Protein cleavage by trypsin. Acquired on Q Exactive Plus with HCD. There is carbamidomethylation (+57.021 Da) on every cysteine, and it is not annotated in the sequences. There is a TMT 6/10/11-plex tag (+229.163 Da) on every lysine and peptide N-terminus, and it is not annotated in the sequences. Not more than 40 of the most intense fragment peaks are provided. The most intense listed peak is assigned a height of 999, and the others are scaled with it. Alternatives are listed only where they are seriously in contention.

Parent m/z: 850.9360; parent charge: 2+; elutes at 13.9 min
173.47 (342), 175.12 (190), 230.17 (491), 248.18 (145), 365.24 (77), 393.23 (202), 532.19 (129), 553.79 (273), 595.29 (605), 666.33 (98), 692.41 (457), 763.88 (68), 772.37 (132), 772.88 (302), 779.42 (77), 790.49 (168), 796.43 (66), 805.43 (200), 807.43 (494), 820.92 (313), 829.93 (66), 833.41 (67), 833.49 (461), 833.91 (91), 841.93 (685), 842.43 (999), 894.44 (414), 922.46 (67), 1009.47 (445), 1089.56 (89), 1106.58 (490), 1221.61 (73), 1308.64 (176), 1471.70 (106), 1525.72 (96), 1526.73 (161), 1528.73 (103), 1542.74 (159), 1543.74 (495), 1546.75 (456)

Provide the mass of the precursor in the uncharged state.
The expression (m/z − 1.00728) × 2 evaluates to 1699.857 Da.

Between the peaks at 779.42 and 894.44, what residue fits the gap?
That is a gap of 115.02, so it matches aspartate (D) (residue mass 115.03).

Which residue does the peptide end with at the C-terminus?
Residue: arginine (R).

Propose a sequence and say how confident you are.
YSDALDDCKR, probability 99%

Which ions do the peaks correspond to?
{"y_1": 175.12, "cleaved tag": 230.17, "a_1": 365.24, "b_1": 393.23, "y_7^2": 553.79, "b_3": 595.29, "b_4": 666.33, "y_3": 692.41, "b_9^2": 763.88, "b_5": 779.42, "y_4": 807.43, "precursor-18^2": 841.93, "precursor-17^2": 842.43, "b_6": 894.44, "y_5": 922.46, "b_7": 1009.47, "y_7-17": 1089.56, "y_7": 1106.58, "y_8": 1221.61, "y_9": 1308.64}